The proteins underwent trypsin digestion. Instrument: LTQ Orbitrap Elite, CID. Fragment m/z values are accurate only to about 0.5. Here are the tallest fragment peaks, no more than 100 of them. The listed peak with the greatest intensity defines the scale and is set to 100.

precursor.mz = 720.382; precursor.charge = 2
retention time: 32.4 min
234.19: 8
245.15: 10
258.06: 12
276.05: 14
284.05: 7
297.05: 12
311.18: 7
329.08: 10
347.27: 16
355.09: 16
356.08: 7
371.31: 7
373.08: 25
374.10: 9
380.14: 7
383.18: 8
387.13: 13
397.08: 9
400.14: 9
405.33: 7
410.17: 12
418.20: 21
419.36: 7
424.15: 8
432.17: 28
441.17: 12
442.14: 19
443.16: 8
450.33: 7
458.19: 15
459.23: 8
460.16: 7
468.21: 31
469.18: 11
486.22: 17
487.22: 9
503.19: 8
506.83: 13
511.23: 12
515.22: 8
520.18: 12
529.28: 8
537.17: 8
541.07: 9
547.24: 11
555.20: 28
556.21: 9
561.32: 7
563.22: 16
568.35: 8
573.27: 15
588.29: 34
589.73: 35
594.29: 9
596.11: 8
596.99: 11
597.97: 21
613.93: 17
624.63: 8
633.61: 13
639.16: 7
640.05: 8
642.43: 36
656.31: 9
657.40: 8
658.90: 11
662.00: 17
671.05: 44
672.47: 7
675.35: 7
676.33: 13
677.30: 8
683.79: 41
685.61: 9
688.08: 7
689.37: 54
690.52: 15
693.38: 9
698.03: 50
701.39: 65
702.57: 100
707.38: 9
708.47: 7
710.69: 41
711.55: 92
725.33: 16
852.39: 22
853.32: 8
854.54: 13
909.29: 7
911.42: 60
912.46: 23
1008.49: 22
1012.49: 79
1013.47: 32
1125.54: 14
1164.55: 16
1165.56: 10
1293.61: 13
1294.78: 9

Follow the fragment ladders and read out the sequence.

Given a precursor m/z of 720.382 and a charge of 2+, the neutral mass equals 1438.749 Da.

y ladder as read from the C-terminus, with water plus a proton (19.018) as the base:
y2 276.05: +257.03 = a gap that may be A + W, or E + K/Q, or R + T (this step gives no order)
y(n) 432.17: +156.12 = a gap that may be R, or G + V (this step gives no order)
y(n) 588.29: +156.12 = a gap that may be R, or G + V (this step gives no order)
y(n) 725.33: +137.04 = H
y(n) 854.54: +129.21 = E
y(n) 911.42: +56.88 = G
y(n) 1012.49: +101.07 = T
y(n) 1125.54: +113.05 = L/I
Remainder from the last y ion to MH+: 314.22 = a gap that may be K/Q + W (this step gives no order)

b fragments, read from the N-terminus, starting with one proton (1.007):
b(n) 529.28: +528.27 = an unread stretch
b(n) 852.39: +323.11 = a gap that may be H + W (this step gives no order)
b(n) 909.29: +56.90 = G
b(n) 1008.49: +99.20 = V
b(n) 1164.55: +156.06 = a gap that may be R, or G + V (this step gives no order)
b(n) 1293.61: +129.06 = E
Going from the last b ion to the whole peptide (MH+ minus water): 128.14 = K/Q

These singly charged ions give only part of the sequence: [314.22 Da]LTGEHGV[156.06 Da]E(K/Q). Mass does not tell L from I, so L stands for either.

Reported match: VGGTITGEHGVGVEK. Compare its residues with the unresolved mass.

The gap of 314.22 is VGGT, calculated 314.159.
The gap of 156.06 is GV, calculated 156.090.
Peptide mass: 1438.742 Da (calculated).

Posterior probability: 0.99
Marked peaks: 276.05 y(2); 297.05 b(4)-H2O; 400.14 a(5); 410.17 b(5)-H2O; 432.17 y(4); 506.83 y(10)²⁺; 511.23 b(6)-H2O; 529.28 b(6); 568.35 b(7)-H2O; 588.29 y(6); 613.93 y(12)²⁺; 642.43 y(13)²⁺; 671.05 y(14)²⁺; 707.38 y(7)-H2O; 711.55 p-H2O²⁺; 725.33 y(7); 852.39 b(9); 853.32 b(9) isotope; 854.54 y(8); 909.29 b(10); 911.42 y(9); 912.46 y(9) isotope; 1008.49 b(11); 1012.49 y(10); 1013.47 y(10) isotope; 1125.54 y(11); 1164.55 b(13); 1165.56 b(13) isotope; 1293.61 b(14); 1294.78 b(14) isotope